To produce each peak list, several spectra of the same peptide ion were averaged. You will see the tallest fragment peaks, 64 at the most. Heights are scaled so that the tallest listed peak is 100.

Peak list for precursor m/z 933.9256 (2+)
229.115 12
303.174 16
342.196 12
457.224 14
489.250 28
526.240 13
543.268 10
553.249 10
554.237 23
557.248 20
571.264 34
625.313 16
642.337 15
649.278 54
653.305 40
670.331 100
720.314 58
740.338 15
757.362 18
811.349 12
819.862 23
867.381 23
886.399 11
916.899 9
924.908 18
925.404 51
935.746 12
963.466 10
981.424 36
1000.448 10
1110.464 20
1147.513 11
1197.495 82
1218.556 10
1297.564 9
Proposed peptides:
#1 VEIDNVSENFAC(+57.02)WQR, 0.99
PTMs: carbamidomethylation on C12 | Elemental formula: C80H119N23O27S | Monoisotopic mass: 1865.8366 Da | Share of listed intensity explained: 90%
Annotation:
y2 +QR	303.174
y3 +W	489.250
y4 +C(+57.02)	649.278
y5 +A	720.314
y6 +F	867.381
y7 +N	981.424
y8 +E	1110.464
y9 +S	1197.495
y13^2	819.862
b2 +VE	229.115
b3 +I	342.196
b4 +D	457.224
b5 +N	571.264
b6 +V	670.331
b7 +S	757.362
b8 +E	886.399
b9 +N	1000.448
b10 +F	1147.513
b11 +A	1218.556
y13-NH3^2	811.349
b5-H2O	553.249
b5-NH3	554.237
b6-NH3	653.305
b7-NH3	740.338
a5	543.268
a6	642.337
precursor-H2O^2	924.908
precursor-NH3^2	925.404

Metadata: Sample organism: Zea mays. Fragment ions were generated by CID.